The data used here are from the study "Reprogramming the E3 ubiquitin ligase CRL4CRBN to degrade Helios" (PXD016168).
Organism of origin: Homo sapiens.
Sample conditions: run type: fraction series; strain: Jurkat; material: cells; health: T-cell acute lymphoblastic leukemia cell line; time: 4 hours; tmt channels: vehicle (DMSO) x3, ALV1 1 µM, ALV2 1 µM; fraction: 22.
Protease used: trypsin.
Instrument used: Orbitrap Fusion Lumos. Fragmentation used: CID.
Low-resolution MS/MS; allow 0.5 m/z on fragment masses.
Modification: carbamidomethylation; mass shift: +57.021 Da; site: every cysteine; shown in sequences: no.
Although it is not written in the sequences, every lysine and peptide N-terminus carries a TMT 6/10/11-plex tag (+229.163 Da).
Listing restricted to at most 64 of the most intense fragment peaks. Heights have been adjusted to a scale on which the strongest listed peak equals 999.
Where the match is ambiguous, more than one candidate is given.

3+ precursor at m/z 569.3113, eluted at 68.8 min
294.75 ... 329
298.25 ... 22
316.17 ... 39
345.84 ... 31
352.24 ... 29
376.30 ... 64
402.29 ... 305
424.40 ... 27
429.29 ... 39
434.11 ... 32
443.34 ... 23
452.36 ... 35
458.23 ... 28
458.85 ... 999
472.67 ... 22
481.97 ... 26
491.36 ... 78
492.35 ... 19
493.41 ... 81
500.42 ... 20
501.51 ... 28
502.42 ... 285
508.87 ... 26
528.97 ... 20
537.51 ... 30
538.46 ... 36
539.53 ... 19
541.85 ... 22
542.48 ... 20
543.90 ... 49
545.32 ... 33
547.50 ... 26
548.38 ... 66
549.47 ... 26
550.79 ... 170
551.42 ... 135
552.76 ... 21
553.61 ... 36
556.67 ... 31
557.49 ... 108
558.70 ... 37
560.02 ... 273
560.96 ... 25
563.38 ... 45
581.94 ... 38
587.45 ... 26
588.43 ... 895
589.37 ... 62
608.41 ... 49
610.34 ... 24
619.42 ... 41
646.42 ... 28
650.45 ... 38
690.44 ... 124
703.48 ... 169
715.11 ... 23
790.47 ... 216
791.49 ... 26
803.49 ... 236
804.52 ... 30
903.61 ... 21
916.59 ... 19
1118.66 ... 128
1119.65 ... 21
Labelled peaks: 294.75 = y3^2+, 345.84 = b6^2+, 376.30 = y1, 402.29 = b7^2+, 452.36 = y6^2+, 458.85 = b8^2+, 493.41 = b9-H2O^2+, 502.42 = b9^2+, 508.87 = y7^2+, 548.38 = b4, 549.47 = b4 13C, 550.79 = b10-H2O^2+, 560.02 = b10^2+, 588.43 = y3, 589.37 = y3 13C, 619.42 = b5, 690.44 = b6, 703.48 = y4, 790.47 = y5, 791.49 = y5 13C, 803.49 = b7, 804.52 = b7 13C, 903.61 = y6, 916.59 = b8, 1118.66 = b10, 1119.65 = b10 13C
Possible peptides:
- GGM[Oxidation]GAALLSDPDK | near certain
Precursor error: -0.1 ppm; Share of listed intensity explained: 78%; Cleavages seen: 8 of 12; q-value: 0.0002; Observed mass: 1704.912 Da; Residues the ladder does not order: G1-G4, P11-D12